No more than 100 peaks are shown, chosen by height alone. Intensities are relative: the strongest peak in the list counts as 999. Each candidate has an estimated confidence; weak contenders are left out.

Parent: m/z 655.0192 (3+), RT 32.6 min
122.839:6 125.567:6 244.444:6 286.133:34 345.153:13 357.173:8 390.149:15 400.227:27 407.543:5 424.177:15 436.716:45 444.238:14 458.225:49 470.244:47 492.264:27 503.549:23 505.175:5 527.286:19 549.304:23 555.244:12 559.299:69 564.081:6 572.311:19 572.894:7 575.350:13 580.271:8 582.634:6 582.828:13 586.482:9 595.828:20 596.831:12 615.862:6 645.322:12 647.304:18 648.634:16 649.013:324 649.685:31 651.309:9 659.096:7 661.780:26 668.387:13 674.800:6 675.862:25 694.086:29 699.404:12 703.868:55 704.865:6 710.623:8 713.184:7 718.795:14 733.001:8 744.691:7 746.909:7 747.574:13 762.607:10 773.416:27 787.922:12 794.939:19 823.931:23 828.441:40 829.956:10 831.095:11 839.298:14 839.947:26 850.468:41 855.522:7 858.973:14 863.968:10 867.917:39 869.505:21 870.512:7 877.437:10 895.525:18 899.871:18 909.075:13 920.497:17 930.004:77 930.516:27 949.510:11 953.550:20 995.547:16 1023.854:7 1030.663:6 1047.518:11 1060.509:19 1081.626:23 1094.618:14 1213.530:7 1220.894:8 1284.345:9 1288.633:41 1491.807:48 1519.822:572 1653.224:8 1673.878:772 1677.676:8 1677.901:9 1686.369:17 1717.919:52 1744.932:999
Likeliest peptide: no reliable match

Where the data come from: The biological source of the sample is Sus scrofa domesticus. Conditions of this sample: material: wound fluid from dressing; time: 24 hours post infection (day 1); extract: endogenous peptides (30 kDa filtrate). Proteolytic enzyme: trypsin. The mass spectrometer used for acquisition was timsTOF HT.